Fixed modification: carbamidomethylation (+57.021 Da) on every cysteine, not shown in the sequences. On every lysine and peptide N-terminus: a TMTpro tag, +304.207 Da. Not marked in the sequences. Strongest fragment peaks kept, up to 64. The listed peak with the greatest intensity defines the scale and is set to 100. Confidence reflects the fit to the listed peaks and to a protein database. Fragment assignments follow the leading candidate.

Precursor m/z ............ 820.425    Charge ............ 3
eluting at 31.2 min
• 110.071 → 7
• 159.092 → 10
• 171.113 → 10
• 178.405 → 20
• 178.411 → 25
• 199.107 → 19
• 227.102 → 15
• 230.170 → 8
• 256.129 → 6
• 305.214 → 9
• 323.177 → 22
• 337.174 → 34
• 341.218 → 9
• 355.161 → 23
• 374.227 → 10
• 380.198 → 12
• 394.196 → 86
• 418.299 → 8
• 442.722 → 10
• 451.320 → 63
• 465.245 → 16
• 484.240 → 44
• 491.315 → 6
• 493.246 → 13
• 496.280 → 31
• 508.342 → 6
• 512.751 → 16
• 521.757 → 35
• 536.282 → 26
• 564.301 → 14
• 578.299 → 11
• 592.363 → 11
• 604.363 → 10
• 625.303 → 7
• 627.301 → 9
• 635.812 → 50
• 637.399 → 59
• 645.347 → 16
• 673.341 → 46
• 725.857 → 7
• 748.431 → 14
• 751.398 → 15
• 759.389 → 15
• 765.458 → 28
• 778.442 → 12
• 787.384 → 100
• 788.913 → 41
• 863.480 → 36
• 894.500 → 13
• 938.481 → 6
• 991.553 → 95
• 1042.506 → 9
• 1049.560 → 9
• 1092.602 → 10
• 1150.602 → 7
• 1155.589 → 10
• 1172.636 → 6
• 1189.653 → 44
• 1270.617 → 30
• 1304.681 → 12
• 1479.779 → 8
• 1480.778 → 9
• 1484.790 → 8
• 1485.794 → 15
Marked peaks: 787.38 (b4); 991.55 (y5); 394.20 (b4 2+); 451.32 (y1); 637.40 (y2); 635.81 (b9 2+); 673.34 (b3); 1189.65 (y7); 484.24 (b6-H2O 2+); 521.76 (b7 2+); 337.17 (b3 2+); 496.28 (y5 2+); 1270.62 (b9); 765.46 (y3); 536.28 (b2); 355.16 (PEQ internal); 199.11 (PT internal); 645.35 (a3); 512.75 (b7-H2O 2+); 465.25 (b1); 227.10 (PE internal); 759.39 (a4); 748.43 (y3-NH3); 493.25 (b6 2+); 894.50 (y4); 1304.68 (y8); 578.30 (b8 2+); 171.11 (GI internal); 1092.60 (y6); 1155.59 (b8); 442.72 (b5 2+); 159.09 (immonium W); 305.21 (intact tag); 1042.51 (b7); 627.30 (b9-NH3 2+); 725.86 (b11-H2O 2+); 110.07 (immonium H); 1172.64 (y7-NH3); 256.13 (PTG internal)
Top candidate: CAHNPTGIDPTPEQWK
ID confidence: almost certain
Other contenders: none found
PTMs: only the fixed ones | Chemical formula: C96[13C]14H169N25[15N]4O32S | Backbone bonds with an ion: 15 of 15 | From protein: Aspartate aminotransferase, cytoplasmic (GOT1, P17174) | Position in protein: 192-207 | Residues whose order the peaks leave open: none

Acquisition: Source species: Homo sapiens. The sample: strain: HCT116; material: cell lysate; extract: soluble fraction after 48-58 °C heat gradient; multiplexed treatments: water control, O-acetyl-ADP-ribose, ADP-ribose, nicotinamide, NAD, AMP (1 mM each). The sample was digested using trypsin. Spectra were acquired by HCD fragmentation; the instrument was Orbitrap Fusion Lumos.